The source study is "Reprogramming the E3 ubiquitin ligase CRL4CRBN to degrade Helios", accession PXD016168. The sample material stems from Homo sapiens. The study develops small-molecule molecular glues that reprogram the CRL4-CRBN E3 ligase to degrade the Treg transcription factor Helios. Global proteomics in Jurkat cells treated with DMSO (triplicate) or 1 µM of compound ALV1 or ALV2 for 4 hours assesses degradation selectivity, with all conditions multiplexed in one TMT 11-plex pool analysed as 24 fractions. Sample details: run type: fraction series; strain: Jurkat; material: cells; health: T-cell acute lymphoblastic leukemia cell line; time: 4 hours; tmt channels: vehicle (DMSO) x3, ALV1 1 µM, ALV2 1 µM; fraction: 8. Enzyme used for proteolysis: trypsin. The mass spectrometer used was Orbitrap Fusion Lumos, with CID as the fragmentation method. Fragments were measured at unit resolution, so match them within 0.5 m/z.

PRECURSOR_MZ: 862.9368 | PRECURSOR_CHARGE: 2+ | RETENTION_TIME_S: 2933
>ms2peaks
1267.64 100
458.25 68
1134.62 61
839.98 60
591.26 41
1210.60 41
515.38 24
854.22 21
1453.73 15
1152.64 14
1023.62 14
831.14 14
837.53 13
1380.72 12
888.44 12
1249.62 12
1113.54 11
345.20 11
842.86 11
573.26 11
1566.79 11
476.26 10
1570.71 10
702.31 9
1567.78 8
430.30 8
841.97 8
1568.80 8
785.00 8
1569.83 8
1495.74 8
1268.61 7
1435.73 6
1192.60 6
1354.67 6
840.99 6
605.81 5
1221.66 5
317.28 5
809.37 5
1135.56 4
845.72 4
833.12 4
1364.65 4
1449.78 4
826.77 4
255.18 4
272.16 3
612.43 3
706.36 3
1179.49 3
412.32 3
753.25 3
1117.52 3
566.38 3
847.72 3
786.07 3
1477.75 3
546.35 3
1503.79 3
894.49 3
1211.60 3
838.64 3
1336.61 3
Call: (tmt)-S(fo)LGPPQGEEDSVPR - moderate
Interpreted peaks: y2 +PR 272.16, y4 +SV 458.25, y5 +D 573.26, y6 +E 702.31, y8 +GE 888.44, y10 +PQ 1113.54, y11 +P 1210.60, y11^2 605.81, y12 +G 1267.64, y13 +L 1380.72, b1 +(tmt)-S(fo) 345.20, b3 +LG 515.38, b4 +P 612.43, b6 +PQ 837.53, b7 +G 894.49, b8 +E 1023.62, b9 +E 1152.64, b11 +DS 1354.67, b12 +V 1453.73, y2-NH3 255.18, y11-H2O 1192.60, b9-H2O 1134.62, b11-H2O 1336.61, b12-H2O 1435.73, a1 317.28, a2 430.30, b10-H2O or y12-H2O 1249.62, prec-H2O^2 854.22, b6 iso1 838.64, y11 iso1 1211.60, y12 iso1 1268.61